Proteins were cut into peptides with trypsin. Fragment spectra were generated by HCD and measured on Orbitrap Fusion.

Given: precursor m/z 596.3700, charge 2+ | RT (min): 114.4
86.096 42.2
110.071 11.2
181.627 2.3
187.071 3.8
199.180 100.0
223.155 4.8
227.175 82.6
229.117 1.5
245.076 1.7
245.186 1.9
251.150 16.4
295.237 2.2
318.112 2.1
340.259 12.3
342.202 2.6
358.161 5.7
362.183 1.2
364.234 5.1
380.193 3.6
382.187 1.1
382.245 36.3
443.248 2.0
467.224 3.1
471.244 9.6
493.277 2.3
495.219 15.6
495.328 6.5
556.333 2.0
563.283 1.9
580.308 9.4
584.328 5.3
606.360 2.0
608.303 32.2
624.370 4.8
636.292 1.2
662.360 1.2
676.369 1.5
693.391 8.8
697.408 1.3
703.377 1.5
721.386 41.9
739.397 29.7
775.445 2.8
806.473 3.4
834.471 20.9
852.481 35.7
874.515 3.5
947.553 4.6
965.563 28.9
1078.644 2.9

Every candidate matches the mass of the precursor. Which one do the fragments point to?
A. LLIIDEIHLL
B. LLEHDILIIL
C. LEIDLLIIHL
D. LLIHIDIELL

A - LLIIDEIHLL. The matched b and y ions number 12 for A, 9 for B, 6 for C and 7 for D.

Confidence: firm, 99%
Fragment assignments:
86.10	immonium L/I
110.07	immonium H
199.18	a2
223.16	internal IH-CO
227.18	b2
229.12	internal ID
245.08	internal DE
245.19	y2
251.15	internal IH
340.26	b3
342.20	internal IID
358.16	internal IDE
362.18	internal EIH-H2O
364.23	y3-H2O
380.19	internal EIH
382.25	y3
471.24	internal IIDE
493.28	internal EIHL
495.22	internal DEIH
495.33	y4
606.36	y5-H2O
624.37	y5
697.41	b6
721.39	y6-H2O
739.40	y6
834.47	y7-H2O
852.48	y7
947.55	b8
965.56	y8
1078.64	y9